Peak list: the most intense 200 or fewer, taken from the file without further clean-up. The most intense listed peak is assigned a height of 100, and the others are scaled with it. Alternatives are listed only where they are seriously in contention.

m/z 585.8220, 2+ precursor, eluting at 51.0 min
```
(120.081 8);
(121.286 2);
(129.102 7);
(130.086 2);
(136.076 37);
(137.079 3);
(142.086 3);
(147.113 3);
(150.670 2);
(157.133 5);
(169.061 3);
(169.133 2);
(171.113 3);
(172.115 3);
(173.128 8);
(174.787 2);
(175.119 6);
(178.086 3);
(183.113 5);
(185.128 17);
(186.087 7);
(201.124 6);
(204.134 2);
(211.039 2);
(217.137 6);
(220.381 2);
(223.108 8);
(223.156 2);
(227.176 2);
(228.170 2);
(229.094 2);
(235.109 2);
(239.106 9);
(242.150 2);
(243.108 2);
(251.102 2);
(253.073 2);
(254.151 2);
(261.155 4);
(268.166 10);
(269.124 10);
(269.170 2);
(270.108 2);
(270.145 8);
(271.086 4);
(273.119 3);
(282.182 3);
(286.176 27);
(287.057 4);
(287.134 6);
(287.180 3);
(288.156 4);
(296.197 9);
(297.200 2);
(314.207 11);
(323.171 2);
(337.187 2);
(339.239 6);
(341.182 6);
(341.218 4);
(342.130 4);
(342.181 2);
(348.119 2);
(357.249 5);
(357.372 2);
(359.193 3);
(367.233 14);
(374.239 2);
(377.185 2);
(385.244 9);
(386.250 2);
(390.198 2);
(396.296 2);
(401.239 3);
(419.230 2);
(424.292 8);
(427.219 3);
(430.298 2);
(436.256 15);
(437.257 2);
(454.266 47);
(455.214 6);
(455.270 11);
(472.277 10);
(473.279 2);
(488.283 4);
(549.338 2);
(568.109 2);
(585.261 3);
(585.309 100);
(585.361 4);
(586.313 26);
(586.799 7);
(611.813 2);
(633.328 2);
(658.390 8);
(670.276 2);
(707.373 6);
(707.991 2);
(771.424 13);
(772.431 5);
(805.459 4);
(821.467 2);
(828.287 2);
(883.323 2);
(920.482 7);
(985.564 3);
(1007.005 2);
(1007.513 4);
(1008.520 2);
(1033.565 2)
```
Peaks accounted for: y1 at 147.113, y2 at 204.134, y4 at 430.298, y7 at 771.424, y9 at 985.564, b2 at 186.087, b3 at 287.134, y1-H2O at 129.102, y1-NH3 at 130.086, b2-NH3 at 169.061, b3-H2O at 269.124, b3-NH3 at 270.108, b10-NH3 at 1007.513, y7 iso1 at 772.431, b10-NH3 iso1 at 1008.520
First choice: GQTIPEDILGK - highly likely, 90%
PTMs: none
Molecular formula: C51H87N13O18
Intensity explained: 10%
Bonds covered: 6 of 10
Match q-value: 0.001
Source protein: Dual specificity mitogen-activated protein kinase kinase 6 (MAP2K6, P52564)
Observed mass: 1169.629 Da
Order taken from the database: G1-Q2, P5-D7

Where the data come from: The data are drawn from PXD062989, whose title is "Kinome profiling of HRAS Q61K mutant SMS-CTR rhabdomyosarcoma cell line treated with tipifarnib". The biological source of the sample is Homo sapiens. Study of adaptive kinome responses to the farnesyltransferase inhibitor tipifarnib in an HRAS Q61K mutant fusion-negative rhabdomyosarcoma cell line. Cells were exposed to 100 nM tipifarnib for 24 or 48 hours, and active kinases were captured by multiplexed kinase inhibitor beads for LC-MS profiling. The sample: strain: SMS-CTR; material: rhabdomyosarcoma cell line; genotype: HRAS Q61K mutant; extract: multiplexed kinase inhibitor bead enrichment. Cleavage enzyme: trypsin. Fragmentation was carried out by HCD, with Q Exactive HF as the instrument.